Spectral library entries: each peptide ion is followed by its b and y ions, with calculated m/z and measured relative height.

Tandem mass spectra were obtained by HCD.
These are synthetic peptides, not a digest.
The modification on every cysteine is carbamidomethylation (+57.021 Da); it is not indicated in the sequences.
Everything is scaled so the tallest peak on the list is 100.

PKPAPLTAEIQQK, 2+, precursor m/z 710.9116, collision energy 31
147.113	3	y1
226.155	55	b2
275.171	5	y2
323.208	1	b3
394.245	7	b4
403.230	5	y3
514.293	67	y9^2+
516.314	12	y4
549.811	9	y10^2+
598.338	30	y11^2+
637.859	1	b12^2+
645.357	8	y5
662.385	19	y12^2+
716.394	10	y6
817.441	24	y7
905.509	1	b9
930.525	8	y8
1018.593	4	b10
1027.578	65	y9
1098.615	9	y10
1146.652	3	b11
1195.668	100	y11

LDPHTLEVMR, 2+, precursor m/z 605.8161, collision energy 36
175.119	21	y1
229.118	4	b2
306.159	3	y2
405.228	9	y3
443.234	48	y7^2+
491.761	34	y8^2+
534.270	12	y4
647.354	29	y5
677.362	3	b6
748.402	100	y6
885.461	23	y7
982.514	14	y8

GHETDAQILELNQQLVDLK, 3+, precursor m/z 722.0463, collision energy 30
147.113	44	y1
195.088	7	b2
260.197	30	y2
306.125	8	b6^2+
370.154	19	b7^2+
375.224	38	y3
426.696	24	b8^2+
474.292	24	y4
483.238	13	b9^2+
540.205	10	b5
547.759	8	b10^2+
587.376	20	y5
600.335	14	y10^2+
611.242	25	b6
715.435	14	y6
739.301	100	b7
843.493	13	y7
852.385	78	b8
895.458	7	b16^2+
957.536	45	y8
965.469	19	b9
1070.620	20	y9
1094.511	31	b10
1199.663	27	y10
1312.747	11	y11

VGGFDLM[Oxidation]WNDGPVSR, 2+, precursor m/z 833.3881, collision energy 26
157.097	2	b2
175.119	14	y1
214.119	9	b3
262.151	67	y2
361.187	5	b4
458.272	23	y4
476.214	31	b5
515.294	72	y5
539.243	4	y9^2+
589.298	16	b6
595.785	4	y10^2+
630.321	32	y6
653.298	2	y11^2+
726.832	8	y12^2+
736.333	24	b7
744.363	56	y7
755.343	18	y13^2+
783.854	21	y14^2+
922.413	12	b8
930.443	100	y8
1036.456	6	b9
1077.478	63	y9
1151.483	20	b10
1190.562	26	y10
1208.504	4	b11
1305.589	28	y11
1404.625	10	b13
1491.657	2	b14

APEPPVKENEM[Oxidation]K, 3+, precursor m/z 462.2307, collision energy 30
147.113	5	y1
169.097	9	b2
294.148	6	y2
298.140	3	b3
397.689	2	y6^2+
447.223	1	y7^2+
495.750	14	y8^2+
537.234	3	y4
544.276	100	y9^2+
608.798	3	y10^2+
657.324	5	y11^2+
666.276	6	y5
794.371	7	y6
893.440	2	y7
990.492	7	y8
1087.545	3	y9

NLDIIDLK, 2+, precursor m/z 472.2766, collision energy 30
147.113	18	y1
228.134	30	b2
260.197	44	y2
343.161	9	b3
375.224	20	y3
488.308	24	y4
601.392	23	y5
716.419	100	y6
829.503	8	y7

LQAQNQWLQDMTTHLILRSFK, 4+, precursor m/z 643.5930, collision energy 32
147.113	11	y1
242.150	40	b2
313.187	11	b3
441.246	10	b4
537.314	8	y4
555.289	10	b5
557.840	10	y9^2+
608.364	9	y10^2+
650.398	13	y5
673.884	24	y11^2+
683.347	33	b6
731.398	61	y12^2+
763.482	23	y6
795.427	100	y13^2+
851.969	74	y14^2+
869.426	16	b7
876.567	15	y7
945.009	31	y15^2+
1114.673	9	y9

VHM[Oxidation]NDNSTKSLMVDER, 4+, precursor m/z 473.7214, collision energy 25
175.119	6	y1
237.135	4	b2
259.632	12	y4^2+
304.162	56	y2
307.124	9	b5^2+
325.152	3	y5^2+
419.188	100	y3
489.258	3	y8^2+
498.213	3	b4
518.257	72	y4
539.782	8	y9^2+
565.748	18	b10^2+
583.298	23	y10^2+
622.290	39	b11^2+
640.319	9	y11^2+
649.297	14	y5
687.811	23	b12^2+
849.413	8	y7
915.362	3	b8

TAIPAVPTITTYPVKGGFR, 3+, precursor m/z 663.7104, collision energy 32
173.092	40	b2
175.119	22	y1
286.176	12	b3
380.727	4	y7^2+
436.230	7	y4
462.259	3	y8^2+
563.306	8	y10^2+
564.325	6	y5
619.848	6	y11^2+
670.372	8	y12^2+
718.898	100	y13^2+
760.446	24	y7
768.433	15	y14^2+
852.478	21	y16^2+
923.510	9	y8
1024.557	12	y9
1125.605	18	y10
1339.737	3	y12
1436.790	16	y13

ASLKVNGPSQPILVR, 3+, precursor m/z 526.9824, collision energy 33
159.076	7	b2
175.119	9	y1
272.160	1	b3
274.187	3	y2
299.208	19	y5^2+
335.698	1	b7^2+
384.224	1	b8^2+
387.271	13	y3
400.255	1	b4
427.740	3	b9^2+
499.324	4	b5
500.355	9	y4
597.408	100	y5
613.367	3	b6
654.393	2	y12^2+
670.388	15	b7
702.914	2	b14^2+
725.467	5	y6
812.499	5	y7
854.473	3	b9
909.552	1	y8
966.573	1	y9
982.532	2	b10
1080.616	1	y10
1179.684	1	y11

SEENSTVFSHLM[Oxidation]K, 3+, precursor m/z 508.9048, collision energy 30
147.113	49	y1
217.082	100	b2
294.148	18	y2
316.165	8	y5^2+
346.124	17	b3
389.699	35	y6^2+
407.232	18	y3
439.234	19	y7^2+
489.758	17	y8^2+
533.273	29	y9^2+
590.295	18	y10^2+
631.323	45	y5
654.816	41	y11^2+
719.338	11	y12^2+
778.392	90	y6
877.460	30	y7
978.508	12	y8
1065.540	11	y9

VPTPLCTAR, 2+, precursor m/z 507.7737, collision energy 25
197.128	17	b2
298.176	21	b3
347.204	1	y3
359.189	40	y6^2+
409.713	26	y7^2+
458.239	100	y8^2+
507.234	8	y4
620.318	5	y5
717.371	83	y6
818.419	35	y7
915.472	12	y8

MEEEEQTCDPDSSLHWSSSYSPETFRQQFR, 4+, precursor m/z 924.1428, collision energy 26
175.119	3	y1
261.090	62	b2
390.133	42	b3
491.764	5	y7^2+
519.176	31	b4
604.812	6	y9^2+
648.218	19	b5
648.328	6	y10^2+
681.654	8	y16^3+
719.348	2	y17^3+
729.860	3	y11^2+
748.359	3	y18^3+
773.376	6	y12^2+
776.277	13	b6
815.712	3	y20^3+
816.892	9	y13^2+
848.063	100	y21^3+
860.408	32	y14^2+
877.324	12	b7
886.405	36	y22^3+
939.749	48	y23^3+
953.448	37	y15^2+
973.431	65	y24^3+
1016.118	15	y25^3+
1021.977	26	y16^2+
1059.132	16	y26^3+
1078.519	7	y17^2+
1102.146	10	y27^3+
1122.035	5	y18^2+
1145.160	5	y28^3+
1152.382	4	b9
1165.551	8	y19^2+
1271.591	25	y21^2+
1329.104	6	y22^2+
1409.120	5	y23^2+

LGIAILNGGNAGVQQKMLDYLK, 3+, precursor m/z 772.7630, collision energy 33
147.113	37	y1
171.113	22	b2
260.197	21	y2
284.197	68	b3
355.234	100	b4
423.260	28	y3
468.318	29	b5
538.287	18	y4
581.402	4	b6
651.371	11	y5
661.860	4	y11^2+
697.379	9	y12^2+
754.401	8	y13^2+
782.412	22	y6
782.911	16	y14^2+
811.422	54	y15^2+
868.443	79	y16^2+
910.507	13	y7
924.985	81	y17^2+
981.527	28	y18^2+
1017.046	23	y19^2+
1038.565	12	y8
1102.099	5	y21^2+
1166.624	20	y9
1265.692	7	y10
1322.714	22	y11
1393.751	8	y12
1507.794	4	y13